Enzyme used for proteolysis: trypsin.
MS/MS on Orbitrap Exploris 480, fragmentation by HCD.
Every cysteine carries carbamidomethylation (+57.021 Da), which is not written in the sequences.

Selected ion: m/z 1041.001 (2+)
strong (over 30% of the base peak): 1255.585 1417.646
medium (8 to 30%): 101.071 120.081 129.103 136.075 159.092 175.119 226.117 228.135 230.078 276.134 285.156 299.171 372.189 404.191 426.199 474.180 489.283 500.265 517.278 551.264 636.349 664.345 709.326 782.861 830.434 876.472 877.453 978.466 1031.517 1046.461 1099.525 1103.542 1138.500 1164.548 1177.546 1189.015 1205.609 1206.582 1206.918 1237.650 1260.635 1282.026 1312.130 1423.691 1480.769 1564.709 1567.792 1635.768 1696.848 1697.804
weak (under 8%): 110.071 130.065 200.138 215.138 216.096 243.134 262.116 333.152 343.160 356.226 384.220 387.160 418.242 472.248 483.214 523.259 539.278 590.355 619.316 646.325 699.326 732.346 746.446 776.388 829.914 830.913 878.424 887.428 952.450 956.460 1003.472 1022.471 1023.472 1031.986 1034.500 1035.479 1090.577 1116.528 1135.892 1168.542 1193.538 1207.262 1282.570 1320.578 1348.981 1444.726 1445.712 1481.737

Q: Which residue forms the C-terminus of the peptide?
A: Glutamine, symbol Q.

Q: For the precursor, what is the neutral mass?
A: That works out to 2079.987 Da: (m/z − 1.00728) × 2.

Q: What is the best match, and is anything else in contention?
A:
- GAIGFAFPGCPETFEKPQQ (confident)

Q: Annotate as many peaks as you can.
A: 1417.646: y12; 1103.542: y9; 709.326: y12^2+; 120.081: immonium F; 1564.709: y13; 299.171: b4; 517.278: b6; 372.189: y3; 782.861: y13^2+; 664.345: b7; 276.134: internal-GFA; 877.453: y7; 636.349: a7; 1635.768: y14; 489.283: a6; 101.071: a2; 978.466: b10; 1031.986: p-H2O^2+; 1320.578: y11; 646.325: b7-H2O; 1003.472: y18-H2O^2+; 776.388: y6

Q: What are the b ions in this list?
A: b4, b6, b7 and b10.

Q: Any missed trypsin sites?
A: Zero.

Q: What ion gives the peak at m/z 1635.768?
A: Peak at m/z 1635.768, assigned y14: the last 14 residues (AFPGCPETFEKPQQ), charge 1+.

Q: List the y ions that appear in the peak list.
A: y3, y6, y7, y9, y11, y12, y13 and y14.